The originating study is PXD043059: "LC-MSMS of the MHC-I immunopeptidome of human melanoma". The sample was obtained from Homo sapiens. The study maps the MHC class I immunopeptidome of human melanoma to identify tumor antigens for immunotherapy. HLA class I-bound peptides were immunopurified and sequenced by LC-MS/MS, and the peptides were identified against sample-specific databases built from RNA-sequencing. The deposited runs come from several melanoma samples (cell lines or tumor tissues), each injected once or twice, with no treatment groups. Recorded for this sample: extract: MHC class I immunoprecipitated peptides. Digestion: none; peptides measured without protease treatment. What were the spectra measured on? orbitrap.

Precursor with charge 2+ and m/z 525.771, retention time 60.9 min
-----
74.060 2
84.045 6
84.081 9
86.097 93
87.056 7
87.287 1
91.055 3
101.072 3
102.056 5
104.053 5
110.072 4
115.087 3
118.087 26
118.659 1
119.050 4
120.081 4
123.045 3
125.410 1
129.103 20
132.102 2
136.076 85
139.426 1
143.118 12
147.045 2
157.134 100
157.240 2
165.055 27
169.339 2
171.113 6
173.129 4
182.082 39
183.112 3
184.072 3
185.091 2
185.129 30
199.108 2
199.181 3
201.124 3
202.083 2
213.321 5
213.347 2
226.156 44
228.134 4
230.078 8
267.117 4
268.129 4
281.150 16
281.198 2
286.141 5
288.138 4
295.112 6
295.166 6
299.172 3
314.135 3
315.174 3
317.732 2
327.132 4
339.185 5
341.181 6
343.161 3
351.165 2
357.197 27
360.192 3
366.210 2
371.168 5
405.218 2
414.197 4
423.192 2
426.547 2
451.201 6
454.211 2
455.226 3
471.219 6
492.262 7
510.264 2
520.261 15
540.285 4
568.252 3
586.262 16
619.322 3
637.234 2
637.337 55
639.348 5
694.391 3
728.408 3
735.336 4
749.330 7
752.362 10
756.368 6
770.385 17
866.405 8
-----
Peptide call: ALNDPKMYV
Confidence: 0.99
Formula: C47H75N11O14S; Calculated monoisotopic mass: 1049.5216 Da; Bonds covered: 7 of 8; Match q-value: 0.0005; Stretches of unproven order: A1-L2
Fragment ions:
* 118.09 = y1
* 281.15 = y2
* 540.29 = y4
* 637.34 = y5
* 752.36 = y6
* 866.41 = y7
* 185.13 = b2
* 299.17 = b3
* 414.20 = b4
* 639.35 = b6
* 770.39 = b7
* 735.34 = y6-17
* 157.13 = a2
* 202.08 = internal-ND-28
* 226.16 = internal-PK
* 228.13 = internal-LN
* 230.08 = internal-ND
* 267.12 = internal-MY-28
* 295.11 = internal-MY
* 327.13 = internal-NDP
* 341.18 = internal-DPK
* 343.16 = internal-LND
* 357.20 = internal-PKM
* 455.23 = internal-NDPK
* 520.26 = internal-PKMY
* 84.08 = K-17 immonium
* 86.10 = L/I immonium
* 87.06 = N immonium
* 104.05 = M immonium
* 136.08 = Y immonium